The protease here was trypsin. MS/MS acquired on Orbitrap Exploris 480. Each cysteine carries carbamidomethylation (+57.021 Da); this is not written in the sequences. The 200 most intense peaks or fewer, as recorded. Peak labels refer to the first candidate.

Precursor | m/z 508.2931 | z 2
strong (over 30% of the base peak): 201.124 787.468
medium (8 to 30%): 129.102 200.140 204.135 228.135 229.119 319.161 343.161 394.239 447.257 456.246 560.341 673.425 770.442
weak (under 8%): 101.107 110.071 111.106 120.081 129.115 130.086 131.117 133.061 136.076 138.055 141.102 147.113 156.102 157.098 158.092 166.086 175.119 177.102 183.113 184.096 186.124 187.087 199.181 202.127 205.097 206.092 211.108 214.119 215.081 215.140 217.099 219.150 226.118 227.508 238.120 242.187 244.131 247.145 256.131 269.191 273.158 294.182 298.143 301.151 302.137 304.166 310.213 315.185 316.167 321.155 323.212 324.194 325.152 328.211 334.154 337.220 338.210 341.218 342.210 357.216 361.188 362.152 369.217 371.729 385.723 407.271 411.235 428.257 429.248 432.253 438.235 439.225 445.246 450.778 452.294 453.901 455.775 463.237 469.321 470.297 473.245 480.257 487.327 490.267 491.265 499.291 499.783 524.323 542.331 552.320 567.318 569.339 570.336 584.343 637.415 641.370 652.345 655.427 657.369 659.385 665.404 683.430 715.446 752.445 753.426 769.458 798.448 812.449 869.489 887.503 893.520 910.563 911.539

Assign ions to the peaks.
y1+ at 147.113, y2+ at 204.135, y3+ at 319.161, y4+ at 447.257, y5+ at 560.341, y6+ at 673.425, y6++ at 337.220, y7+ at 787.468, y7++ at 394.239, y8++ at 450.778, b2+ at 229.119, b3+ at 343.161, b4+ at 456.246, b7+ at 812.449, y1-H2O+ at 129.102, y1-NH3+ at 130.086, y2-H2O+ at 186.124, y3-H2O+ at 301.151, y3-NH3+ at 302.137, y4-H2O+ at 429.248, y7-NH3+ at 770.442, y7-NH3++ at 385.723, b2-H2O+ at 211.108, b3-H2O+ at 325.152, b4-H2O+ at 438.235, a2+ at 201.124, prec-H2O++ at 499.291, prec-NH3++ at 499.783, int IN-CO at 200.140, int IN at 228.135, int LK at 242.187, int KN(+0.98) at 244.131, int INL at 341.218, int LKN(+0.98) at 357.216, int LLKN(+0.98) at 470.297, immonium K at 101.107, a2+ isotope at 202.127

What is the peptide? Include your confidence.
DINLLKN(+0.98)GK - 99%

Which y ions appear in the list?
y1, y2, y3, y4, y5, y6, y7 and y8.

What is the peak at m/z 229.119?
At m/z 229.119 the ion is b2+, which denotes the first 2 residues (DI), charge 1+.

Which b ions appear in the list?
b2, b3, b4 and b7.